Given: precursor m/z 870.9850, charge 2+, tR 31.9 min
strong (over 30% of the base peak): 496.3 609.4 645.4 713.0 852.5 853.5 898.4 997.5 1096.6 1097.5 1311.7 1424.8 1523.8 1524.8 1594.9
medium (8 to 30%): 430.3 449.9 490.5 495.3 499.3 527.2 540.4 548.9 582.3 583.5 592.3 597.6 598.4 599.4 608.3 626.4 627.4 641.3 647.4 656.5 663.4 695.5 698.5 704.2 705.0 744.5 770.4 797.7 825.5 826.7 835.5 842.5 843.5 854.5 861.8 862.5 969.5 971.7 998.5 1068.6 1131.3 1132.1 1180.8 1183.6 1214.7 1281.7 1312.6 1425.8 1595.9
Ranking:
1. LRQENEQVVSQLVAK	0.99
Modifications: none | Formula: C74H129N23O25 | Precursor error: +1.4 ppm | Explained intensity: 63% | Backbone bonds with an ion: 11 of 14 | Measured neutral mass: 1739.955 Da | Order not fixed by the main ion series: L1-E4
Marked peaks: 430.3 is y4, 645.4 is y6, 744.5 is y7, 843.5 is y8, 971.7 is y9, 1214.7 is y11, 527.2 is b4, 641.3 is b5, 770.4 is b6, 898.4 is b7, 449.9 is b7(2+), 997.5 is b8, 1096.6 is b9, 548.9 is b9(2+), 1183.6 is b10, 592.3 is b10(2+), 1311.7 is b11, 656.5 is b11(2+), 1424.8 is b12, 713.0 is b12(2+), 1523.8 is b13, 1594.9 is b14, 627.4 is y6-H2O, 825.5 is y8-H2O, 499.3 is a4, 969.5 is a8, 1068.6 is a9, 998.5 is b8 iso1, 1097.5 is b9 iso1, 1312.6 is b11 iso1, 1425.8 is b12 iso1, 1524.8 is b13 iso1, 1595.9 is b14 iso1

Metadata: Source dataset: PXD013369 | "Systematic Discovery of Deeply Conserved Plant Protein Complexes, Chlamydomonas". The sample was obtained from Chlamydomonas reinhardtii. Conditions of this sample: run type: fraction series; material: whole cells; fraction: 50. Peptides were generated by digestion with trypsin. These are CID spectra. Expect fragment mass errors of up to 0.5 m/z.